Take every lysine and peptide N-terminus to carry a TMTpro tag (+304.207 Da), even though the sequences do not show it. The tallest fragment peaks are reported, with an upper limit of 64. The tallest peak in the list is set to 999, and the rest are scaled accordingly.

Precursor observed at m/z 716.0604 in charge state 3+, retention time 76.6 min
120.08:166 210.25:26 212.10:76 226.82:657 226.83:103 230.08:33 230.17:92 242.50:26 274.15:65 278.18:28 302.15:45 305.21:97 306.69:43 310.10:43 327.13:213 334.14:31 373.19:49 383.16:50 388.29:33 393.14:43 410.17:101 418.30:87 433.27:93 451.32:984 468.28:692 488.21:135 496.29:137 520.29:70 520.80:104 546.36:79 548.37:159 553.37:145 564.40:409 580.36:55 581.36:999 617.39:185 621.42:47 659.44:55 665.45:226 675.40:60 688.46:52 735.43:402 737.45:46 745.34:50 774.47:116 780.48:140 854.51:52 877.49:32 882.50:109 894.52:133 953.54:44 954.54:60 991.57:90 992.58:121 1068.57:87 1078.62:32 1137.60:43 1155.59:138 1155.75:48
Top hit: YIPGFADSPNDTIK
P(correct): 99%
Could also be: none
PTMs: only the fixed ones
Chemical formula: C86[13C]14H154N18[15N]4O29
Theoretical neutral mass: 2145.1603 Da
Mass error: -0.4 ppm
Explained intensity: 66%
Backbone bonds with an ion: 12 of 13
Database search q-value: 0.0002
Residues whose order the peaks leave open: P3-G4
Peaks accounted for:
120.08	immonium F
212.10	internal-PN
230.08	internal-ND
302.15	internal-PGF
305.21	whole tag
327.13	internal-PND
334.14	internal-FAD
373.19	internal-PGFA
451.32	y1
468.28	b1
488.21	internal-PGFAD
496.29	y6++
553.37	a2
564.40	y2
581.36	b2
665.45	y3
735.43	b4
780.48	y4
854.51	a5
877.49	y5-NH3
882.50	b5
894.52	y5
953.54	b6
991.57	y6
1068.57	b7
1155.59	b8

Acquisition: Enzymatic digestion was performed using trypsin. The data come from Orbitrap Fusion Lumos.